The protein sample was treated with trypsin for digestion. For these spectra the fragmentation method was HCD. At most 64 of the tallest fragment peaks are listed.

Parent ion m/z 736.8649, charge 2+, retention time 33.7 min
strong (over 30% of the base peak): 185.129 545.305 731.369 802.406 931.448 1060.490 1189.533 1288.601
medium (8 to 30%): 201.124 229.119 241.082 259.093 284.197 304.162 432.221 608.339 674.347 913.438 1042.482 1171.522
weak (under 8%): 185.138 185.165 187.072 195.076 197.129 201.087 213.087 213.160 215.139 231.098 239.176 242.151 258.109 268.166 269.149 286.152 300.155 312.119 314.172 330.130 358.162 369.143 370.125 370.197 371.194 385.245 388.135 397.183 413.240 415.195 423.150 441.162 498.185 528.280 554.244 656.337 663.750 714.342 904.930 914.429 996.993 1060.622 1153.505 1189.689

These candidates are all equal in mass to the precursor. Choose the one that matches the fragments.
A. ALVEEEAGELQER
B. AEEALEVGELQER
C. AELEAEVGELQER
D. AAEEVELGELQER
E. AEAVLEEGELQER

A, which is ALVEEEAGELQER.

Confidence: high, 99%
Peak labels: b2 = 185.129, int LV-CO = 185.165, int GE = 187.072, int EA = 201.087, int VE-CO = 201.124, int LV = 213.160, int VE = 229.119, int EE-CO = 231.098, int EE-H2O = 241.082, int LQ = 242.151, int QE = 258.109, int EE = 259.093, b3 = 284.197, y2-H2O = 286.152, int GEL = 300.155, y2 = 304.162, int EEA-H2O = 312.119, int EEA = 330.130, int VEE = 358.162, int EEE-H2O = 370.125, int ELQ = 371.194, a4 = 385.245, int EEE = 388.135, b4 = 413.240, y3-NH3 = 415.195, y3 = 432.221, y4-NH3 = 528.280, y4 = 545.305, y5-H2O = 656.337, y5 = 674.347, y6-NH3 = 714.342, y6 = 731.369, y7 = 802.406, y8-H2O = 913.438, y8-NH3 = 914.429, y8 = 931.448, y9-H2O = 1042.482, y9 = 1060.490, y10-H2O = 1171.522, y10 = 1189.533, y11 = 1288.601